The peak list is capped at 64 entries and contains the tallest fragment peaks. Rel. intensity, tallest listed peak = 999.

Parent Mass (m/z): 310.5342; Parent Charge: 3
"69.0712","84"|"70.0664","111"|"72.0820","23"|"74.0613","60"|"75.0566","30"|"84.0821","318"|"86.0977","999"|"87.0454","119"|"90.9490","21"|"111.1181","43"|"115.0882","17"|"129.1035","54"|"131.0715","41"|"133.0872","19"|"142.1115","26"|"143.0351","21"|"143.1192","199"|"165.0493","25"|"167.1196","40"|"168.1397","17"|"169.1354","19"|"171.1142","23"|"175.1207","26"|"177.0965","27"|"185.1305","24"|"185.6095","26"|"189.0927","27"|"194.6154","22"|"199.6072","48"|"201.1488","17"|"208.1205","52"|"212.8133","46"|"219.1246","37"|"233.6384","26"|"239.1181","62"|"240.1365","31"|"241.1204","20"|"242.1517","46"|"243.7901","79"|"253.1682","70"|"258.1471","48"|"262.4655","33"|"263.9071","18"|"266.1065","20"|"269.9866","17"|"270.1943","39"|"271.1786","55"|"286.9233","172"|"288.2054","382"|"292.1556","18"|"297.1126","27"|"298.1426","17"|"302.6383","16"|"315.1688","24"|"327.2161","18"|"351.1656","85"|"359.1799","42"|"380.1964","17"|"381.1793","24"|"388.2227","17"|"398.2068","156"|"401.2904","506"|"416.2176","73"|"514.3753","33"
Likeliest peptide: KEGTIIRL
Est. probability: 0.60
Other candidates: EKGTLIRI (0.40)
More than one peptide fits the precursor and some of the fragments.
Identified fragments under the best match: T immonium at 74.06; K-NH3 immonium at 84.08; L/I immonium at 86.10; b4-H2O++ at 199.61; y3++ at 201.15; b2-H2O+ at 240.14; b2-NH3+ at 241.12; b2+ at 258.15; y2-H2O+ at 270.19; y2-NH3+ at 271.18; y2+ at 288.21; b3-NH3+ at 298.14; b3+ at 315.17; a4+ at 388.22; b4-H2O+ at 398.21; y3+ at 401.29; b4+ at 416.22; y4+ at 514.38

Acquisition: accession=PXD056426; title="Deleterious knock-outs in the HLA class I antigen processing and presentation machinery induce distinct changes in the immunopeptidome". In terms of species, the sample is from Homo sapiens. Sample conditions: strain: HAP1; material: cultured cells; extract: HLA class I immunopeptides (W6/32 immunoprecipitation). Undigested sample; no protease applied. Instrument: Q Exactive HF; fragmentation: HCD.